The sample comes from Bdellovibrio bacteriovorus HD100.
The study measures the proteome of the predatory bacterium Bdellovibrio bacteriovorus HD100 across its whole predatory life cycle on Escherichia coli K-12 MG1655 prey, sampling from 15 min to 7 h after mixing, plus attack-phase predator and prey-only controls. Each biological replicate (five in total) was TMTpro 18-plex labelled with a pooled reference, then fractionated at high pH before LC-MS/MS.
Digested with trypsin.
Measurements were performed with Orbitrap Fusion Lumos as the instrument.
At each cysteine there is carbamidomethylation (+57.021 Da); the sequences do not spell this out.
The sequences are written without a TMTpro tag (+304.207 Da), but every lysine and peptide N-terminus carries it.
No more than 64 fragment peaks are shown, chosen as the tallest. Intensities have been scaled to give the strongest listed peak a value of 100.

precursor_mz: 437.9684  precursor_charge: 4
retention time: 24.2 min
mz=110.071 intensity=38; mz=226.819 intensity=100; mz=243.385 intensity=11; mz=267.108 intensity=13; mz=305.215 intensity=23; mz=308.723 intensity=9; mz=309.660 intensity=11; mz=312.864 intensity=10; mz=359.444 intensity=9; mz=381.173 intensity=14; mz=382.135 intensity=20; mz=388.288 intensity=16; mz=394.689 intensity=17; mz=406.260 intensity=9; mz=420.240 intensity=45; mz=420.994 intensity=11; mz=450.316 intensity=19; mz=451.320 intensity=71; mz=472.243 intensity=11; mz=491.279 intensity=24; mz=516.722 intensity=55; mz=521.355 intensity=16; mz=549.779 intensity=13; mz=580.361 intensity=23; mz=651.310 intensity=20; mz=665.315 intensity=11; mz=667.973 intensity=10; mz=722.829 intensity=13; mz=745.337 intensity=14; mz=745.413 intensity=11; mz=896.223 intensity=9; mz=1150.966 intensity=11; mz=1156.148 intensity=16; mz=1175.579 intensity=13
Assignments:
451.320: y1
580.361: y2
549.779: y6++
665.315: y8++
420.240: b1
491.279: b2
651.310: b3
394.689: b4++
516.722: b6++
472.243: y5-H2O++
267.108: internal-HE
382.135: internal-HED
110.071: H immonium
305.215: whole tag
First choice: DACHEDHEK
ID confidence: confident
Other candidates: -
Modified residues: only the fixed ones
Chemical formula: C60[13C]14H115N17[15N]4O25S
Calculated monoisotopic mass: 1747.8445 Da
Precursor mass error: +0.0 ppm
Intensity explained: 54%
Organism: Bdellovibrio bacteriovorus